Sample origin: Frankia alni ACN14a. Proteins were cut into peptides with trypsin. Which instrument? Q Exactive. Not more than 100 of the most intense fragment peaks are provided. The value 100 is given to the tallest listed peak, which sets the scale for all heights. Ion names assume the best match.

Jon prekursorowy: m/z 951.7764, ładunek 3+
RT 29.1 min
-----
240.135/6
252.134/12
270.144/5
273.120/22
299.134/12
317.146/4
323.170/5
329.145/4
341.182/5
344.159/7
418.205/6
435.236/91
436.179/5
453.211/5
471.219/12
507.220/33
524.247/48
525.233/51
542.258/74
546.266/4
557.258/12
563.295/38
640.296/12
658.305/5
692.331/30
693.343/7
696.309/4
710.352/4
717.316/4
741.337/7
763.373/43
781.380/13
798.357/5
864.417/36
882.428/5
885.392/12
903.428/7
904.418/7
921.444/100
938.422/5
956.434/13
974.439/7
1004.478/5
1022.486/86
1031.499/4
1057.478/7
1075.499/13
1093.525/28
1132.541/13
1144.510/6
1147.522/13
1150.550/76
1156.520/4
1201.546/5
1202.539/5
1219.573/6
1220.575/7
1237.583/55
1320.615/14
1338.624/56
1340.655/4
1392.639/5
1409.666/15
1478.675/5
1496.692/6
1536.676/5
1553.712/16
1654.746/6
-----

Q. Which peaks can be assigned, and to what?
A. 240.135 int(APA) | 252.134 int(PTA-H2O) | 270.144 int(PTA) | 273.120 b3 | 317.146 int(TGSA) | 329.145 int(AEQ) | 341.182 int(TAPA) | 418.205 y3-NH3 | 435.236 y3 | 453.211 b5-H2O | 471.219 b5 | 524.247 b6-H2O | 525.233 b6-NH3 | 542.258 b6 | 546.266 y4-NH3 | 557.258 int(PAATSE) | 563.295 y4 | 692.331 y5 | 710.352 b8 | 763.373 y6 | 781.380 b9 | 864.417 y7 | 882.428 b10 | 903.428 y8-H2O | 904.418 y8-NH3 | 921.444 y8 | 1004.478 y9-H2O | 1022.486 y9 | 1075.499 y10-H2O | 1093.525 y10 | 1132.541 y11-H2O | 1147.522 y24-H2O 2+ | 1150.550 y11 | 1156.520 y24 2+ | 1219.573 y12-H2O | 1220.575 y12-NH3 | 1237.583 y12 | 1320.615 y13-H2O | 1338.624 y13 | 1392.639 y14-NH3 | 1409.666 y14 | 1478.675 y15-H2O | 1496.692 y15 | 1536.676 y16-NH3 | 1553.712 y16 | 1654.746 y17

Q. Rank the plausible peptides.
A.
* TGNPTAPAATSETTGSATSGATGTAEQPYR | high

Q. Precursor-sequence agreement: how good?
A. Theoretical m/z 951.7760; mass error +0.5 ppm.

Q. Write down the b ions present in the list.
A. b3, b5, b6, b8, b9 and b10.